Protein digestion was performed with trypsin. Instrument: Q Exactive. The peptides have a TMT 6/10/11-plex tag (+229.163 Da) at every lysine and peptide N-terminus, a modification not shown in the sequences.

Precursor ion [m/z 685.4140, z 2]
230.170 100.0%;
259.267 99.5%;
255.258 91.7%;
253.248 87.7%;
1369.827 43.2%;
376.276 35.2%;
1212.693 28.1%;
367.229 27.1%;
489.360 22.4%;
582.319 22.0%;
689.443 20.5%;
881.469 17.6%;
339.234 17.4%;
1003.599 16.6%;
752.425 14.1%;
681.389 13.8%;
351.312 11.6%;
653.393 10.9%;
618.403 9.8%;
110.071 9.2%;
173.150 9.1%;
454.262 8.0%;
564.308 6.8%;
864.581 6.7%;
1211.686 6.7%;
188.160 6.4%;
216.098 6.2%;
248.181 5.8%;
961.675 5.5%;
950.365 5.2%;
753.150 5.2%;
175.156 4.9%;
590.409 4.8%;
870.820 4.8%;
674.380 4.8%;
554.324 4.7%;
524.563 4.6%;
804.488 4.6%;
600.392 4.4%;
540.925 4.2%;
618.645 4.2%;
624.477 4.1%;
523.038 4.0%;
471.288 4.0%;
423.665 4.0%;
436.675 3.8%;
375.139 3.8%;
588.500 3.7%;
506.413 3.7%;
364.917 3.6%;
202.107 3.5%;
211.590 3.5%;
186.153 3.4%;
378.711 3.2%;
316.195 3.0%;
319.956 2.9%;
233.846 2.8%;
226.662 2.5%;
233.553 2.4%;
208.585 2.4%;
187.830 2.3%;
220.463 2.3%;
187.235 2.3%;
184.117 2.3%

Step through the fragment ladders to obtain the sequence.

The 2+ precursor ion, m/z 685.4140, has neutral mass 1368.813 Da.

Reading from the C-terminal end, the y series starts at water plus a proton (19.018):
y1 376.276: +357.258 = K(+229.16)
y2 489.360: +113.084 = L/I
y3 618.403: +129.043 = possibly E
y4 689.443: +71.040 = A
y? 1003.599: +314.156 = a gap that fits Q + W (order open)
Step from the final y ion to the whole peptide (MH+): 366.22 = H with the terminal +229.16

b-ion series, N-terminus onward, starting at 1.007 (a proton):
b1 367.229: +366.222 = H with the terminal +229.16
b2 454.262: +87.033 = S
b3 582.319: +128.057 = Q
b4 681.389: +99.070 = V
b5 752.425: +71.036 = A
b6 881.469: +129.044 = possibly E
Step from the final b ion to the whole peptide (MH+ - H2O): 470.34 = a gap that fits K(+229.16) + L/I (order open)

So far the sequence reads HSQVA[129.044]LK, with masses in place of the unread parts. Each L may be isoleucine.

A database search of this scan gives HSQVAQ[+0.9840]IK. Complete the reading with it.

The gap of 129.044 is Q[+0.9840], calculated 129.043.
The peptide's calculated mass is 1368.813 Da.

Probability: 99%
What each peak is:
ion	m/z
y1+	376.276
y2+	489.360
y3+	618.403
y4+	689.443
y7+	1003.599
b1+	367.229
b2+	454.262
b3+	582.319
b4+	681.389
b5+	752.425
b6+	881.469
y3-H2O+	600.392
b3-H2O+	564.308
a1+	339.234
a3+	554.324
a4+	653.393
parent+	1369.827
imm H	110.071
whole tag	230.170